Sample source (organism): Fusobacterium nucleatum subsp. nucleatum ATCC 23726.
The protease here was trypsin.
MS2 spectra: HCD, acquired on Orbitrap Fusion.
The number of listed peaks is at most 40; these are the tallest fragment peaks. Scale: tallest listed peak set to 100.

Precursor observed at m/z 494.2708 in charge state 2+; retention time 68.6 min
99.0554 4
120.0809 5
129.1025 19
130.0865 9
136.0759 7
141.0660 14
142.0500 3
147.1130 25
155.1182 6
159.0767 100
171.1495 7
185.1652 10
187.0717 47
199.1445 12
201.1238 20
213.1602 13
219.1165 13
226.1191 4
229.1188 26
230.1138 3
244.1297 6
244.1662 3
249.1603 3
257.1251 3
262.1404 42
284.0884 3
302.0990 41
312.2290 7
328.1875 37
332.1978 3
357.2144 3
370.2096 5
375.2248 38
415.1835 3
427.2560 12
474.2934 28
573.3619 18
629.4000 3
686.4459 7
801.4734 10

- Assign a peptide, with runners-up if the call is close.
  DADLVVLDK (confidence 99%)

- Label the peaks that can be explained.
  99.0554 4 unassigned
120.0809 5 unassigned
129.1025 19 y1-H2O
130.0865 9 y1-NH3
136.0759 7 unassigned
141.0660 14 unassigned
142.0500 3 unassigned
147.1130 25 y1
155.1182 6 unassigned
159.0767 100 a2
171.1495 7 int. VV-CO
185.1652 10 int. LV-CO
187.0717 47 b2
199.1445 12 int. VV
201.1238 20 int. DL-CO
213.1602 13 int. LV
219.1165 13 unassigned
226.1191 4 unassigned
229.1188 26 int. DL
230.1138 3 unassigned
244.1297 6 y2-H2O
244.1662 3 unassigned
249.1603 3 unassigned
257.1251 3 unassigned
262.1404 42 y2
284.0884 3 b3-H2O
302.0990 41 b3
312.2290 7 int. LVV
328.1875 37 int. DLV
332.1978 3 unassigned
357.2144 3 y3-H2O
370.2096 5 unassigned
375.2248 38 y3
415.1835 3 b4
427.2560 12 int. DLVV
474.2934 28 y4
573.3619 18 y5
629.4000 3 unassigned
686.4459 7 y6
801.4734 10 y7

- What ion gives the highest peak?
  m/z 159.0767 corresponds to a2, i.e. the first 2 residues (DA), charge 1+, minus CO.